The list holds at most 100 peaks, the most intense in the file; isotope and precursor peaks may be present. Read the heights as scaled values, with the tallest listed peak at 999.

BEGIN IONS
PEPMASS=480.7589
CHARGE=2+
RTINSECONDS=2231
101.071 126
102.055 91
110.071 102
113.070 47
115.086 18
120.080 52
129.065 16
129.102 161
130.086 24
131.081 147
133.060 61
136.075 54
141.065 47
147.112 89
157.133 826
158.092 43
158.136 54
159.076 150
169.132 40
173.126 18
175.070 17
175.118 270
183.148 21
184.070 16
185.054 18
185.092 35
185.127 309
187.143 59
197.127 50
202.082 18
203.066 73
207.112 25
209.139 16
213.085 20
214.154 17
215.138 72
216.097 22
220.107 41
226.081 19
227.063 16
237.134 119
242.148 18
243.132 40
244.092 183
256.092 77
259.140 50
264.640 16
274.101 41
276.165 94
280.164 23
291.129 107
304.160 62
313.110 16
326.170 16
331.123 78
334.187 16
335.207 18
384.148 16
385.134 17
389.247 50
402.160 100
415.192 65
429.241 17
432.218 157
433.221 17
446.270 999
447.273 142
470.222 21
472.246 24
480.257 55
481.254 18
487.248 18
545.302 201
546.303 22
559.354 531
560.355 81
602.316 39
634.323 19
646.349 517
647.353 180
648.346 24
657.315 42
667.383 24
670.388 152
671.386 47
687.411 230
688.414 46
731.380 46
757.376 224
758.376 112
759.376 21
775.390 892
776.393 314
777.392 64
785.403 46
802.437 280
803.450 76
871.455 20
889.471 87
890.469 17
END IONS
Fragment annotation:
mz,ion
175.118,y(1)
276.165,y(2)
389.247,y(3)
446.270,y(4)
559.354,y(5)
687.411,y(6)
802.437,y(7)
889.471,y(8)
159.076,b(2)
274.101,b(3)
402.160,b(4)
158.092,y(1)-NH3
259.140,y(2)-NH3
429.241,y(4)-NH3
670.388,y(6)-NH3
335.207,y(6)-H2O(2+)
871.455,y(8)-H2O
141.065,b(2)-H2O
256.092,b(3)-H2O
384.148,b(4)-H2O
385.134,b(4)-NH3
131.081,a(2)
472.246,prec-NH3(2+)
313.110,int. SDQ-H2O
331.123,int. SDQ
101.071,Q immonium
447.273,y(4) isotope
560.355,y(5) isotope
671.386,y(6)-NH3 isotope
688.414,y(6) isotope
890.469,y(8) isotope
Putative IDs:
1. ASDQIGLTR 99%
Mods: none
Formula: C39H69N13O15
Calculated mass: 959.5036 Da
Share of listed intensity explained: 39%
Bond coverage: 8 of 8
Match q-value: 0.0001
Organism: Vibrio cholerae

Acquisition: The sample material stems from Vibrio cholerae O1 biovar El Tor str. N16961. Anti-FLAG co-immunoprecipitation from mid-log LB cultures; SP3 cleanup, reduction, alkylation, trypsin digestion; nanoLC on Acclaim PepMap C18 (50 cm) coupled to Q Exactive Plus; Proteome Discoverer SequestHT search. Experimental condition: material: cell lysate immunoprecipitate; genotype: wild type with SPA-tagged vcdP over-expression plasmid; treatment: anti-FLAG pull-down; medium: LB; time: mid-log phase. Digestion protease: trypsin. Instrument and fragmentation method: Q Exactive Plus, HCD.